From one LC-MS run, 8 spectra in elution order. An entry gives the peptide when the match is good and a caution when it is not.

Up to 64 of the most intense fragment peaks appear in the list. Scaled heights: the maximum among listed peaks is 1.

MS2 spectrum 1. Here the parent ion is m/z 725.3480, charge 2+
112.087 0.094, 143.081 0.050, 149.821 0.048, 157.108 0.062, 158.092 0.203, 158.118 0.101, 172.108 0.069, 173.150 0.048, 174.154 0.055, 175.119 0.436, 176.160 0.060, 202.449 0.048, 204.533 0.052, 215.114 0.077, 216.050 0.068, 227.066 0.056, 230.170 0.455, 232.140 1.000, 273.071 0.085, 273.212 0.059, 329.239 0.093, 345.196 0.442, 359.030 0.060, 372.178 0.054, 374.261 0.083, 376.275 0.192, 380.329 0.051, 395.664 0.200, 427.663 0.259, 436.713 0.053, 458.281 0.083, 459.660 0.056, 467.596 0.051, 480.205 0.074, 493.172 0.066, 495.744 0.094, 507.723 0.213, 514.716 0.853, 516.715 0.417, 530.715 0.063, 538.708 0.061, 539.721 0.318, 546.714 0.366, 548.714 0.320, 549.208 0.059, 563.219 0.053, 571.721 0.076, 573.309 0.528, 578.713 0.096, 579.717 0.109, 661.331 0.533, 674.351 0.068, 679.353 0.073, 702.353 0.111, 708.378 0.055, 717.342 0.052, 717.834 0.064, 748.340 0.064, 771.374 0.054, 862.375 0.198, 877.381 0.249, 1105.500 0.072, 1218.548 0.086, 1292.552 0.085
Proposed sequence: [TMT6plex]-DIDEC[Carbamidomethyl]LQN[Deamidated]GR
Match confidence: 99%
Peaks accounted for:
112.087  immonium R-NH3
157.108  y1-H2O
158.092  y1-NH3
175.119  y1
215.114  y2-NH3
230.170  intact tag
232.140  y2
345.196  b1
458.281  b2
573.309  b3
674.351  a4
702.353  b4
748.340  y6
862.375  b5
877.381  y7
1105.500  y9
1218.548  b8

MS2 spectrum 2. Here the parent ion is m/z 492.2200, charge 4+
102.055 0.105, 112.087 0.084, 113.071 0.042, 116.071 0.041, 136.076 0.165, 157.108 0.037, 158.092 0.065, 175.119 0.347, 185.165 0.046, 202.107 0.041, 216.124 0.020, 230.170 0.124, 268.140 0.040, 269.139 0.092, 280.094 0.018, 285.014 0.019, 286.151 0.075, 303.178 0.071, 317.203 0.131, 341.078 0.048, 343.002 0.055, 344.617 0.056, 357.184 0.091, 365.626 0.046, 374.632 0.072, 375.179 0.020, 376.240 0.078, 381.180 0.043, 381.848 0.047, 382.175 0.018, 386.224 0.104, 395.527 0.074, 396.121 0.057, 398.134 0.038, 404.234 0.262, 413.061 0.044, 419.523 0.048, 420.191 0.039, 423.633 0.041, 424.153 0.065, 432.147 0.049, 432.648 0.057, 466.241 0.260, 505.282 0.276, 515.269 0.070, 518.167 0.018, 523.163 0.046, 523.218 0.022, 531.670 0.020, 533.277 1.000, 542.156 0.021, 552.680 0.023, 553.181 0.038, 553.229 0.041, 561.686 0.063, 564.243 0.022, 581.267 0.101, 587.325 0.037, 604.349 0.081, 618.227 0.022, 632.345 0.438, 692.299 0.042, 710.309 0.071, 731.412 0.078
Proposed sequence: [TMT6plex]-SSEVVLSGDDEDYQR, carrying a calcium ion in place of two protons (+37.947 Da) at an undetermined site
Match confidence: 90%
Peaks accounted for:
102.055  immonium E
112.087  immonium R-NH3
136.076  immonium Y
157.108  y1-H2O
158.092  y1-NH3
175.119  y1
230.170  intact tag
286.151  y2-NH3
303.178  y2
317.203  b1
376.240  a2
386.224  b2-H2O
404.234  b2
413.061  internal SGDD[Cation:Ca]
423.633  y6-NH3^2
432.147  y6^2
466.241  y3
505.282  a3
515.269  b3-H2O
518.167  y8^2
533.277  b3
552.680  y9-H2O^2
561.686  y9^2
564.243  y4-NH3
581.267  y4
604.349  a4
618.227  y10^2
632.345  b4
692.299  y5-H2O
710.309  y5
731.412  b5

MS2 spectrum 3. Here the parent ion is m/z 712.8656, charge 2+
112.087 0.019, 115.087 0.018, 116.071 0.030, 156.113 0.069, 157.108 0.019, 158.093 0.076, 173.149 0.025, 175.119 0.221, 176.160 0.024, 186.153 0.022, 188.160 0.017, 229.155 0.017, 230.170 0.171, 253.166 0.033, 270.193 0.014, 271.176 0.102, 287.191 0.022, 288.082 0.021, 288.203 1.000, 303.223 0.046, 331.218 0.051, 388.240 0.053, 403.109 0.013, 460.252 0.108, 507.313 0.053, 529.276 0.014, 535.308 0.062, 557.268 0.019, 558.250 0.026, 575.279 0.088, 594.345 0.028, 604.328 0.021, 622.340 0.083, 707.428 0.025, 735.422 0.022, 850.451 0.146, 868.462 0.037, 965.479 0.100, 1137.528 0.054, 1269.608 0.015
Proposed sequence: [TMT6plex]-TGFSLDN[Deamidated]GDLR
Match confidence: 99%
Peaks accounted for:
112.087  immonium R-NH3
157.108  y1-H2O
158.093  y1-NH3
175.119  y1
230.170  intact tag
270.193  y2-H2O
271.176  y2-NH3
288.082  internal DN[Deamidated]G
288.203  y2
303.223  a1
331.218  b1
388.240  b2
403.109  internal DN[Deamidated]GD
460.252  y4
507.313  a3
535.308  b3
557.268  y5-H2O
558.250  y5-NH3
575.279  y5
594.345  a4
604.328  b4-H2O
622.340  b4
707.428  a5
735.422  b5
850.451  b6
965.479  b7
1137.528  b9

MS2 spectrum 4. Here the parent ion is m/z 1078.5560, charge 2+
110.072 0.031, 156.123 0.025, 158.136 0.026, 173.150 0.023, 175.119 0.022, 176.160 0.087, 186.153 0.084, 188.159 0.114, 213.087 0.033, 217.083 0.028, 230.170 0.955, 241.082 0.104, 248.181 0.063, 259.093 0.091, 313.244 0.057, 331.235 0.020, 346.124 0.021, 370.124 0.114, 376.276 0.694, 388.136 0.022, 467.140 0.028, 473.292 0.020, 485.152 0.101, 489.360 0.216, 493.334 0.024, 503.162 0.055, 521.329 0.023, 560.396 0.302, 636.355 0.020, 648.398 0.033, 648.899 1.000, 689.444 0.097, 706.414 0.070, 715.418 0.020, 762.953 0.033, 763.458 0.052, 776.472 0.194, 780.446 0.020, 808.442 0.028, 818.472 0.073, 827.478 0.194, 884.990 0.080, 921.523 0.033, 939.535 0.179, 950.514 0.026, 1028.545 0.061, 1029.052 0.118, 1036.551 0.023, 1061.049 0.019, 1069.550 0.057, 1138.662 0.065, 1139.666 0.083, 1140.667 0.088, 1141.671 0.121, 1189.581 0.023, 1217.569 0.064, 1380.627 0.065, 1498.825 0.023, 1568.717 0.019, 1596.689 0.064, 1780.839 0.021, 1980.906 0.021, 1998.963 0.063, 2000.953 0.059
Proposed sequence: [TMT6plex]-GTEDELDK[Succinyl]YSEALK[TMT6plex]
Match confidence: 40%
Peaks accounted for:
230.170  intact tag
346.124  internal TED
376.276  y1
489.360  y2
560.396  y3
689.444  y4
776.472  y5
921.523  y6-H2O
939.535  y6
1069.550  precursor-H2O^2
1189.581  a8
1217.569  b8
1380.627  b9
1568.717  a11
1596.689  b11
1780.839  b13

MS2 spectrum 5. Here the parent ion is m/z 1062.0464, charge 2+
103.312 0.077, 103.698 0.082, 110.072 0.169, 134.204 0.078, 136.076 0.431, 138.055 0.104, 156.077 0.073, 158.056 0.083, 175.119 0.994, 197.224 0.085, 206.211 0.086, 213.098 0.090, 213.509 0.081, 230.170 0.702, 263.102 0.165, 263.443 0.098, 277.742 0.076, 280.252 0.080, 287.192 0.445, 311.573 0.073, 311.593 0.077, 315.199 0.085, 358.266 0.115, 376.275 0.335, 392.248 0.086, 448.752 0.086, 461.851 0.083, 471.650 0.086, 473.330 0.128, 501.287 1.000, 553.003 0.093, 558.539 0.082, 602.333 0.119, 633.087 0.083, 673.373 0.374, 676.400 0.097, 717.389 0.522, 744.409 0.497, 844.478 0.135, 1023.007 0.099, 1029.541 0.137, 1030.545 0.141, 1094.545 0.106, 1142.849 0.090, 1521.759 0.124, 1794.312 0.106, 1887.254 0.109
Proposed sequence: [TMT6plex]-GVDTAAVADVYDISNIDR
Match confidence: 90%
Peaks accounted for:
136.076  immonium Y
175.119  y1
230.170  intact tag
287.192  b1
358.266  a2
501.287  b3
602.333  b4
673.373  b5
717.389  y6
744.409  b6
1029.541  b9
1030.545  b9 13C
1094.545  y9
1521.759  y14

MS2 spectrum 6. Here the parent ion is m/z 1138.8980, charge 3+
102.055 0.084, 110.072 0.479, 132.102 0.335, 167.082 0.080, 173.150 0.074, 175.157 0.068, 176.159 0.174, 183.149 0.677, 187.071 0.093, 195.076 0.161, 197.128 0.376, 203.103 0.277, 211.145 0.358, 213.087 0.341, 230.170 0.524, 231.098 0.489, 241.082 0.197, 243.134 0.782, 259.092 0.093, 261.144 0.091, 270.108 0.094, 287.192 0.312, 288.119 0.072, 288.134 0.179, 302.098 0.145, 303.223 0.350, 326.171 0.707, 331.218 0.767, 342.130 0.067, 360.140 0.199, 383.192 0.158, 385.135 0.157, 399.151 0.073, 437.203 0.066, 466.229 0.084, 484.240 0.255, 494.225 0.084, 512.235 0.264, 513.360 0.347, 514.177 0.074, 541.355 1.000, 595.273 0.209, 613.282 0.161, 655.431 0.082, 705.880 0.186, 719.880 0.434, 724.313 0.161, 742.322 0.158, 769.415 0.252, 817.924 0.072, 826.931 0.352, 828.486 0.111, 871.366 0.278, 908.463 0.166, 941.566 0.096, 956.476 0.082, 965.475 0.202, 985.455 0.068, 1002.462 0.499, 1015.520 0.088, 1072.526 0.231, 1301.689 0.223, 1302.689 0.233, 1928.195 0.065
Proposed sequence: [TMT6plex]-TPIPW[Trp->Kynurenin]LSSGEHVDYNVDVGIPLDGETEEL
Match confidence: 85%
Peaks accounted for:
102.055  immonium E
110.072  immonium H
132.102  y1
183.149  internal PI-CO
187.071  internal GE
203.103  internal ET-CO
211.145  internal PI
213.087  internal ET-H2O
230.170  intact tag
231.098  internal ET
241.082  internal EE-H2O
243.134  y2-H2O
259.092  internal EE
261.144  y2
270.108  internal GET-H2O
288.119  internal GET
288.134  internal PW[Trp->Kynurenin]
302.098  internal DGE
303.223  a1
326.171  internal PLD
331.218  b1
342.130  internal ETE-H2O
360.140  internal ETE
383.192  internal PLDG
512.235  internal PLDGE
513.360  a3
541.355  b3
613.282  internal PLDGET
719.880  b11^2
769.415  b12^2
817.924  b13-H2O^2
826.931  b13^2
828.486  b5
908.463  b14^2
941.566  b6
956.476  b15-H2O^2
965.475  b15^2
1002.462  y9
1072.526  b17^2
1301.689  b10
1302.689  b10 13C

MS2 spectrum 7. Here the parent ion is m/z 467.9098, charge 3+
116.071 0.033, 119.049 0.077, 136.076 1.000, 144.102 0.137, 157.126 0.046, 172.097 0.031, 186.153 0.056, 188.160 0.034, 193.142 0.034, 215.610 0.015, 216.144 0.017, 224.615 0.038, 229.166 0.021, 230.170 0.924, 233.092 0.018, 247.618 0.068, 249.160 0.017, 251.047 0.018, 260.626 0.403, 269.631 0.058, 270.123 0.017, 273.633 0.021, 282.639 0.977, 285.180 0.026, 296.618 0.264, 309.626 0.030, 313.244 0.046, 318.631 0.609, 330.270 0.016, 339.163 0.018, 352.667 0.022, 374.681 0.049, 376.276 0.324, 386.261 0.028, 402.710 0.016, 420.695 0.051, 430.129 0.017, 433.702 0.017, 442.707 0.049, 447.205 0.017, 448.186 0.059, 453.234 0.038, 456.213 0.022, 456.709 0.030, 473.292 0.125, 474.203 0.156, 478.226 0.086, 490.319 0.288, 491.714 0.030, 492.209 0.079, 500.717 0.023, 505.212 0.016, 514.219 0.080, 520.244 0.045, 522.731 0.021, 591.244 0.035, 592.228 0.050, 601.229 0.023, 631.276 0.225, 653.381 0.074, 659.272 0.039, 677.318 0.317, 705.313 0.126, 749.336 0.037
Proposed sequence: unknown

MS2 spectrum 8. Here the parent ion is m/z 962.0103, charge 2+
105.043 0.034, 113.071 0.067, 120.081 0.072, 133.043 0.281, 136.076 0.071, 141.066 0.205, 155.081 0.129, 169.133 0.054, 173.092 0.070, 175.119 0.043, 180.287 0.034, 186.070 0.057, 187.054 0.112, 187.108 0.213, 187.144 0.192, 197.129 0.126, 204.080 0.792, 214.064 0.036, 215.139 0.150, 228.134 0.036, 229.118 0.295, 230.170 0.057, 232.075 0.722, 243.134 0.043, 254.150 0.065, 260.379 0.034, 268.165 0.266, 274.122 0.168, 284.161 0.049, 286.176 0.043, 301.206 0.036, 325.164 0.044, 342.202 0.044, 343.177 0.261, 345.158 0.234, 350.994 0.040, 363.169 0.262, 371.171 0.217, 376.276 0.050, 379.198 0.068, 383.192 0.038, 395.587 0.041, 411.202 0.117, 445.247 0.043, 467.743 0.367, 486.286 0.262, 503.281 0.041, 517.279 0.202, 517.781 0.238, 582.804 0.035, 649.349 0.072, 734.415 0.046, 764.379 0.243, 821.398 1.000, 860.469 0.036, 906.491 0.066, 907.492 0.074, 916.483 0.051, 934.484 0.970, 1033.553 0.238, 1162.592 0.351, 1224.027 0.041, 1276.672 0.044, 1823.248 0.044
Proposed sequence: [TMT6plex]-AGQYDGLVELATIC[Carbamidomethyl]AL
Match confidence: 99%
Peaks accounted for:
133.043  immonium C(cam)
136.076  immonium Y
230.170  intact tag
268.165  internal LAT-H2O
286.176  internal LAT
301.206  b1
342.202  internal LVE
345.158  y3-H2O
363.169  y3
486.286  b3
649.349  b4
764.379  b5
821.398  b6
906.491  a7
907.492  a7 13C
934.484  b7
1033.553  b8
1162.592  b9

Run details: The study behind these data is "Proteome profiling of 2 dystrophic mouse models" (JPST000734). Organism: Mus musculus. Experimental condition: strain: C57BL/6 background; material: tibialis anterior muscle; health: mixed: healthy and Duchenne muscular dystrophy models; time: 16 weeks of age; multiplexed genotypes: wild type, mdx, mdx52 (3 mice each); fraction: IEF fraction 02. Protein digestion was performed with trypsin. Instrument: Q Exactive, HCD.